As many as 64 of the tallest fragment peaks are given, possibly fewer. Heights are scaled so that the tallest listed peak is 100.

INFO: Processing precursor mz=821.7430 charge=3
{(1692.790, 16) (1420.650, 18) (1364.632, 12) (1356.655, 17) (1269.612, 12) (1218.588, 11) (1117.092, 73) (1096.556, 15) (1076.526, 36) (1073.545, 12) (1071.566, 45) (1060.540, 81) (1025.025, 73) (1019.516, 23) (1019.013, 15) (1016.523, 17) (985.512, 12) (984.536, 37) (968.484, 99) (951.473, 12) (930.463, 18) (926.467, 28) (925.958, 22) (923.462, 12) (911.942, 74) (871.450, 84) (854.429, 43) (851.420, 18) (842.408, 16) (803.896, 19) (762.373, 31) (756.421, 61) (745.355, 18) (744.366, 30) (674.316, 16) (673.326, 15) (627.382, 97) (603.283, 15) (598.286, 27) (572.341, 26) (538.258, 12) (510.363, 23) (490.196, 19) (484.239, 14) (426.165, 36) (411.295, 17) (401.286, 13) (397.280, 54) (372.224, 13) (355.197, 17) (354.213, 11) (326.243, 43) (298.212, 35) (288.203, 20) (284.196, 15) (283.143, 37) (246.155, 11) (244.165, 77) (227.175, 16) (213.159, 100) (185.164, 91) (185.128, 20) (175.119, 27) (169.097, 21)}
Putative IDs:
  QTGYGIAAPALSDM(+15.99)SLDEPEIIR (prob. 99%)
Modifications: oxidation on M14; Chemical formula: C106H171N27O38S; Matched intensity: 33%; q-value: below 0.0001; Taxon: Bacillus atrophaeus; Observed mass: 2462.207 Da; Residues whose order the peaks leave open: Q1-A8, P9-A10, S12-D13, P19-E20
Labelled peaks: {"627.382": "y5", "871.450": "y7", "756.421": "y6", "1071.566": "y9", "854.429": "y7-17", "984.536": "y8", "762.373": "b8", "744.366": "b8-18", "175.119": "y1", "288.203": "y2", "490.196": "b5-17", "1420.650": "y12", "930.463": "b10", "851.420": "y15(2+)", "745.355": "b8-17", "1356.655": "y12-64", "674.316": "b7-17", "842.408": "b9-17", "603.283": "b6-17", "673.326": "b7-18", "484.239": "int. PALSD", "401.286": "y3", "1218.588": "y10"}

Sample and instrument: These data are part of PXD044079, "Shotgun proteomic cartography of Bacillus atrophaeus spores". Sample: Bacillus atrophaeus ATCC 9372. Experimental condition: strain: ATCC 9372; material: spores; extract: SDS-PAGE single band, trypsin digest. Proteolysis: trypsin. The data come from Q Exactive HF.